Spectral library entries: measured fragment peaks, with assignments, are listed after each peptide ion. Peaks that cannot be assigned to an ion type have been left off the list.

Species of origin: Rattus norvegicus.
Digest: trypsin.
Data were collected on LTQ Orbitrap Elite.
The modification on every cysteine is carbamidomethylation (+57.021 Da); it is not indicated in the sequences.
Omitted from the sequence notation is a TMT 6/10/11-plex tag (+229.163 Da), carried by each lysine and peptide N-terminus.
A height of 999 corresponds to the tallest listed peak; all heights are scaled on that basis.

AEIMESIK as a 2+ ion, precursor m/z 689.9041
102.055 58 imm. E
230.170 999 cleaved tag
273.213 158 a_1+
301.207 205 b_1+
376.276 539 y_1+
402.255 80 a_2+
430.250 423 b_2+
489.359 147 y_2+
515.341 75 a_3+
543.334 248 b_3+
576.392 212 y_3+
674.376 95 b_4+
705.436 111 y_4+
803.417 216 b_5+
836.476 164 y_5+
890.450 189 b_6+
949.557 90 y_6+
Match confidence: 0.99

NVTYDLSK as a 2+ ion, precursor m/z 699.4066
136.076 69 imm. Y
230.170 999 cleaved tag
316.217 79 a_1+
344.213 361 b_1+
376.276 350 y_1+
415.287 134 a_2+
443.282 220 b_2+
463.308 155 y_2+
544.330 127 b_3+
576.392 343 y_3+
690.892 84 parent-NH3++
691.426 99 y_4+
707.390 64 b_4+
822.420 286 b_5+
854.480 134 y_5+
935.510 62 b_6+
955.531 155 y_6+
1054.604 80 y_7+
Match confidence: 0.99

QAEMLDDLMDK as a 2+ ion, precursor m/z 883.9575
230.170 999 cleaved tag
330.233 170 a_1+
358.229 416 b_1+
376.276 628 y_1+
429.266 250 b_2+
491.302 156 y_2+
530.319 99 a_3+
558.308 347 b_3+
622.346 141 y_3+
689.350 274 b_4+
735.429 193 y_4+
850.456 195 y_5+
917.462 172 b_6+
1391.679 126 y_10-H2O+
Match confidence: 0.99

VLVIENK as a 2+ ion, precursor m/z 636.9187
230.170 999 cleaved tag
301.244 217 a_1+
329.239 351 b_1+
376.276 248 y_1+
442.323 257 b_2+
490.320 157 y_2+
541.391 230 b_3+
619.360 130 y_3+
654.475 86 b_4+
732.445 140 y_4+
783.514 64 b_5+
831.516 122 y_5+
944.599 154 y_6+
Match confidence: 0.99

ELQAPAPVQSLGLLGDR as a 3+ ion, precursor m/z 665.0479
101.071 330 imm. Q
169.134 646 int. PV-CO
175.119 330 y_1+
197.128 254 int. PV
230.170 668 cleaved tag
325.189 217 int. PVQ
347.169 140 y_3+
359.214 139 b_1+
444.303 144 a_2+
472.297 307 b_2+
600.355 611 b_3+
630.357 386 y_6+
671.392 999 b_4+
768.454 168 b_5+
830.477 330 y_8+
839.482 708 b_6+
958.531 341 y_9+
1154.656 297 y_11+
Match confidence: 0.99